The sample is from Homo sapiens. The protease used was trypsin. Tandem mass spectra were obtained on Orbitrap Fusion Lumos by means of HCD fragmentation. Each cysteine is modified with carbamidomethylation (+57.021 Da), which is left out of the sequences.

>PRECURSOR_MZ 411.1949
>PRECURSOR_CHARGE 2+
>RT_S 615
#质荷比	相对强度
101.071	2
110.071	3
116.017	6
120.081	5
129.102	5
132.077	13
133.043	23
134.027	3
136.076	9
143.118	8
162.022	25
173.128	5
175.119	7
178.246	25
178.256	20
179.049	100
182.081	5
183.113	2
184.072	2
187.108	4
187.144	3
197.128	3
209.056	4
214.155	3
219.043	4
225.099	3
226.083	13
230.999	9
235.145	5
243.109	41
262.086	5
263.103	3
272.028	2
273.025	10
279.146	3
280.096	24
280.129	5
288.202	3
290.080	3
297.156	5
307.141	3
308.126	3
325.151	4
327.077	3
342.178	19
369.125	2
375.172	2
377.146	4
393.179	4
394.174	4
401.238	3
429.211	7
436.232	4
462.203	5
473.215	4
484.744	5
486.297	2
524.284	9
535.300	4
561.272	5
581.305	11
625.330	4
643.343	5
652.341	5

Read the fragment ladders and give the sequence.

Precursor m/z 411.1949, charge 2+, neutral mass 820.375 Da.

The y series goes from the C-terminus, and its starting value is water plus a proton (19.018):
y1 179.049: +160.031 = C(+57.02)
y2 280.096: +101.047 = T
y3 393.179: +113.083 = L/I
Step from the final y ion to the whole peptide (MH+): 428.20 = an open gap

Starting from a proton (1.007), the b series reads from the N-terminus:
b2 243.109: +242.102 = maybe N + Q; order not shown
b3 342.178: +99.069 = V
b4 429.211: +87.033 = S
b6 643.343: +214.132 = maybe L/I + T; order not shown
MH+ - H2O - last b ion: 160.03 = C(+57.02)

These singly charged ions give only part of the sequence: [242.102]VSLTC. Read L as L or I.

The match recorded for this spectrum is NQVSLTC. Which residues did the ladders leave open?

- NQ: calculated 242.102, observed 242.102
Whole peptide: calculated 820.375 Da, measured 820.375.

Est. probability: 0.98
Identified fragments: 179.049 y(1) | 280.096 y(2) | 393.179 y(3) | 243.109 b(2) | 342.178 b(3) | 429.211 b(4) | 643.343 b(6) | 262.086 y(2)-H2O | 375.172 y(3)-H2O | 462.203 y(4)-H2O | 561.272 y(5)-H2O | 225.099 b(2)-H2O | 226.083 b(2)-NH3 | 325.151 b(3)-NH3 | 524.284 b(5)-H2O | 625.330 b(6)-H2O | 187.108 int(VS) | 401.238 int(VSLT) | 101.071 immonium Q | 133.043 immonium C(cam)